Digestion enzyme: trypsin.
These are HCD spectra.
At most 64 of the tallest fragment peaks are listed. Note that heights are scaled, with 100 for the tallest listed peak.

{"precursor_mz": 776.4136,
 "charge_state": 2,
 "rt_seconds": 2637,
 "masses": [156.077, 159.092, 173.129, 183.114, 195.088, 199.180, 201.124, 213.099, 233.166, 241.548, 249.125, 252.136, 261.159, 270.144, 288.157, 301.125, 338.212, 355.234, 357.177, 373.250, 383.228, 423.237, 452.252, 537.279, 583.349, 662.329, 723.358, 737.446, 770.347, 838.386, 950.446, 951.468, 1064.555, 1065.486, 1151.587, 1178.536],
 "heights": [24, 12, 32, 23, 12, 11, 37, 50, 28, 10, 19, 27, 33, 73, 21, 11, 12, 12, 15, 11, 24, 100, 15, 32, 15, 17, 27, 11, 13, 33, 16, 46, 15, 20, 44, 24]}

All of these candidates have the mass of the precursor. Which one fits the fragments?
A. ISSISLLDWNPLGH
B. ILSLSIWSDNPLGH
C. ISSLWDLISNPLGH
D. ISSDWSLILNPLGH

The answer is A, ISSISLLDWNPLGH. b and y ion matches: 11 for A, 4 for B, 7 for C and 6 for D.

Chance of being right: 99%
Labelled peaks: 156.077: y1; 213.099: y2; 423.237: y4; 537.279: y5; 723.358: y6; 838.386: y7; 951.468: y8; 1064.555: y9; 1151.587: y10; 201.124: b2; 288.157: b3; 195.088: y2-18; 183.114: b2-18; 270.144: b3-18; 383.228: b4-18; 583.349: b6-18; 173.129: a2; 159.092: imm(W)